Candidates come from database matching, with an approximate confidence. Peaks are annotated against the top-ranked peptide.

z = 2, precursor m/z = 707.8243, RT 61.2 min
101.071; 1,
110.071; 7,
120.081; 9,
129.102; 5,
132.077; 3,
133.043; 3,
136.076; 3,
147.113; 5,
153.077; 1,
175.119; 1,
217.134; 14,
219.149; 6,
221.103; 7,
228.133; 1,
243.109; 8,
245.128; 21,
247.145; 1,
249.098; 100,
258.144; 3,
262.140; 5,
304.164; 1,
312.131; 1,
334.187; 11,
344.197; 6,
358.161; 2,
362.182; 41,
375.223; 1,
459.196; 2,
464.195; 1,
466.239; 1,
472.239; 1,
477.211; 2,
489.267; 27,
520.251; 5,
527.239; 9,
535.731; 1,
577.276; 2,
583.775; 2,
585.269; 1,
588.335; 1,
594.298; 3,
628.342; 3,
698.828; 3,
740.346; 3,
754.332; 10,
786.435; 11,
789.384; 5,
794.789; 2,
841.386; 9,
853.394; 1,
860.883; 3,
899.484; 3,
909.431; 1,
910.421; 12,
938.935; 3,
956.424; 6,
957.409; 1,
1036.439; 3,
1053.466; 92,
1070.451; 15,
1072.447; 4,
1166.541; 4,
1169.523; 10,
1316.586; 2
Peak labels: y1 175.119, y2 304.164, y3 464.195, y4 577.276, y5 740.346, y6 841.386, y7 956.424, y8 1053.466, y8^2 527.239, y9 1166.541, y9^2 583.775, b2 249.098, b3 362.182, y8-NH3 1036.439, a2 221.103, a3 334.187, parent-H2O^2 698.828, Q immonium 101.071, H immonium 110.071, C(cam) immonium 133.043, Y immonium 136.076
What it could be: {"[Gln->pyro-Glu]-QHIPDTYLC[Carbamidomethyl]ER": "99%"}
Molecular formula: C61H91N17O20S
Calculated mass: 1413.6347 Da
Share of listed intensity explained: 58%
Protein match: Inactive histone-lysine N-methyltransferase 2E (KMT2E, Q8IZD2)
Position in protein: 152-162
Order taken from the database: Q1-H2

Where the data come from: This one is from Homo sapiens. Sample details: strain: U2OS; extract: His10-SUMO-2 conjugate purification (denaturing). Proteins were proteolysed with trypsin. The spectra were recorded with HCD fragmentation.